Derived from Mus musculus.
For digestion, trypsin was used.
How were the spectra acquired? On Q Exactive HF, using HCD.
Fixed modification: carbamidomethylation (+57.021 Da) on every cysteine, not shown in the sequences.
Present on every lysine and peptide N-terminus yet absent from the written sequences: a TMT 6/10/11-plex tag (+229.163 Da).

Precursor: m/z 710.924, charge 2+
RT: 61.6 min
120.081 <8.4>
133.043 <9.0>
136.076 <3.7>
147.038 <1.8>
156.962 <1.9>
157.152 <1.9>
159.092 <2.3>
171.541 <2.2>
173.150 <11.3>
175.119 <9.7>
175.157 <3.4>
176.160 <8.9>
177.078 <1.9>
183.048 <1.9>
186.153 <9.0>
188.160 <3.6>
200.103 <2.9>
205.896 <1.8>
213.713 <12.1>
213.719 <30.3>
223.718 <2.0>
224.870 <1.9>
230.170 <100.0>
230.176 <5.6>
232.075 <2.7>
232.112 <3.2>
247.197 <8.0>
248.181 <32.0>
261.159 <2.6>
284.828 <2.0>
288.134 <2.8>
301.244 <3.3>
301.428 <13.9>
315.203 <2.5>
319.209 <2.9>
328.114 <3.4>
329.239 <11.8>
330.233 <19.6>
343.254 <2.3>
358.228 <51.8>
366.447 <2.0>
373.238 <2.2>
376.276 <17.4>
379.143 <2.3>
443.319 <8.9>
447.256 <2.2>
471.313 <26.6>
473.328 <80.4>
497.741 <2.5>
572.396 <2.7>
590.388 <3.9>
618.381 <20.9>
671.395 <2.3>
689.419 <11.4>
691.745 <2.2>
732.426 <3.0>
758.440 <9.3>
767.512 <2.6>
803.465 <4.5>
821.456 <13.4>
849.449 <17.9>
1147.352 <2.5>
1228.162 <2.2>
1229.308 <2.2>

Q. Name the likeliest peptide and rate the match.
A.
1. QLFACVPK (prob. 0.99)

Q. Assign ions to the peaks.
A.
ion	m/z
imm. F	120.081
imm. C(cam)	133.043
cleaved tag	230.170
AC internal	232.075
LF internal	261.159
a1	330.233
b1	358.228
y1	376.276
FAC internal	379.143
a2	443.319
b2	471.313
y2	473.328
y3	572.396
a3	590.388
b3	618.381
b4	689.419
y4	732.426
y5	803.465
a5	821.456
b5	849.449